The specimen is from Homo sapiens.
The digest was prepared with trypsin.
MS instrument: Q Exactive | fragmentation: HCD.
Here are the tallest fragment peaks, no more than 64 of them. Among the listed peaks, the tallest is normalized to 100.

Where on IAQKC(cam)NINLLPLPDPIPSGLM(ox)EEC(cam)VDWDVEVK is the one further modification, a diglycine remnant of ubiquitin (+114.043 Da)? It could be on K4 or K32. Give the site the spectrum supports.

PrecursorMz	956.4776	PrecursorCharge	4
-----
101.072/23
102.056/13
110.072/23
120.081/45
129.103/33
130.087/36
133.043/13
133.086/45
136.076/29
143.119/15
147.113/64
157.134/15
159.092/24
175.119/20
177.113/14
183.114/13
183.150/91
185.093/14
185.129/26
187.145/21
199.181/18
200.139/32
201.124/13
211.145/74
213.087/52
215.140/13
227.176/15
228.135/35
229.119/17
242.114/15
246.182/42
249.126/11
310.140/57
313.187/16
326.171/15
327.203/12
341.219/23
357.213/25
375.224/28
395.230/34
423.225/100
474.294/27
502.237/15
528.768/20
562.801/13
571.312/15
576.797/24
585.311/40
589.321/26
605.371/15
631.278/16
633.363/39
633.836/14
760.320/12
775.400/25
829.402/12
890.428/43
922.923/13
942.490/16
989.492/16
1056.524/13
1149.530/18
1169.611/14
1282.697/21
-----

The peptide is IAQK(gg)C(cam)NINLLPLPDPIPSGLM(ox)EEC(cam)VDWDVEVK, with the modification on K4. Take y1+ at 147.113, y2+ at 246.182 and y7+ at 890.428: this evidence fits K4 and not K32.

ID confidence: almost certain
Fragment ions:
m/z 423.225: internal PLPD
m/z 147.113: y1+
m/z 310.140: internal PDP
m/z 890.428: y7+
m/z 246.182: y2+
m/z 585.311: b9++
m/z 633.363: internal PLPDPI
m/z 130.087: y1-NH3+
m/z 395.230: internal PIPS
m/z 129.103: y1-H2O+
m/z 375.224: y3+
m/z 474.294: y4+
m/z 185.129: b2+
m/z 589.321: y5+
m/z 357.213: y3-H2O+
m/z 775.400: y6+
m/z 159.092: Imm-W
m/z 576.797: b9-NH3++
m/z 341.219: internal INL
m/z 101.072: Imm-Q
m/z 1282.697: b10+
m/z 528.768: b8++
m/z 1149.530: y9+
m/z 989.492: y8+
m/z 631.278: y10-NH3++
m/z 942.490: b7+
m/z 313.187: b3+
m/z 502.237: internal PSGLM(ox)
m/z 157.134: a2+
m/z 571.312: y5-H2O+
m/z 242.114: internal PSG
m/z 326.171: internal LPD
m/z 1169.611: b9+
m/z 102.056: Imm-E
m/z 1056.524: b8+
m/z 133.043: Imm-C(cam)
m/z 829.402: b6+